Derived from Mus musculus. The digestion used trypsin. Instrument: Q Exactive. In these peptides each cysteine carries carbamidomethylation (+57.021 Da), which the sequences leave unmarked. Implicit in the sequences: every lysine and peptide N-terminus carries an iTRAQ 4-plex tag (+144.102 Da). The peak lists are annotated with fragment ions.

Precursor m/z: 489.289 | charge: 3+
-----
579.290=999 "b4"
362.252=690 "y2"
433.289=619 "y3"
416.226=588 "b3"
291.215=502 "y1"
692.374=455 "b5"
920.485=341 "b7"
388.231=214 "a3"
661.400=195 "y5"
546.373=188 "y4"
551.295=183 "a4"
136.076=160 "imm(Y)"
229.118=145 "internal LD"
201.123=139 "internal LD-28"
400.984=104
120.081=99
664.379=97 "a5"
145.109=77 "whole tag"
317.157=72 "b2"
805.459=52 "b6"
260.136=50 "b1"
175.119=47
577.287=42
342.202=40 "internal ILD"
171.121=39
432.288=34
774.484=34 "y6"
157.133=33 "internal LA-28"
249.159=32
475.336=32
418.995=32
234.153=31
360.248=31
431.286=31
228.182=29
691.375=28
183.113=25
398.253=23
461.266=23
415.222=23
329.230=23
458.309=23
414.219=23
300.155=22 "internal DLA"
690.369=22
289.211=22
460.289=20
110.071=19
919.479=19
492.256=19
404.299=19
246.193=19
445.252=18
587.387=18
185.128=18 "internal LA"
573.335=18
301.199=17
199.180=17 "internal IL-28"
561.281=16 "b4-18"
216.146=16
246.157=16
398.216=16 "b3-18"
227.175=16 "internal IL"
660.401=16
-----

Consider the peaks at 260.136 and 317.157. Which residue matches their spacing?
That is a gap of 57.021, so it matches glycine (G) (residue mass 57.021).

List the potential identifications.
DGVYILDLAAK (99%)

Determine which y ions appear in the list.
y1, y2, y3, y4, y5 and y6.

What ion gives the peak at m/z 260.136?
The annotation at m/z 260.136 is b1, which stands for the first residue (D), charge 1+.

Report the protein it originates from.
ATP-citrate synthase (Acly, Q91V92), residues 210 to 220.

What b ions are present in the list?
b1, b2, b3, b4, b5, b6 and b7.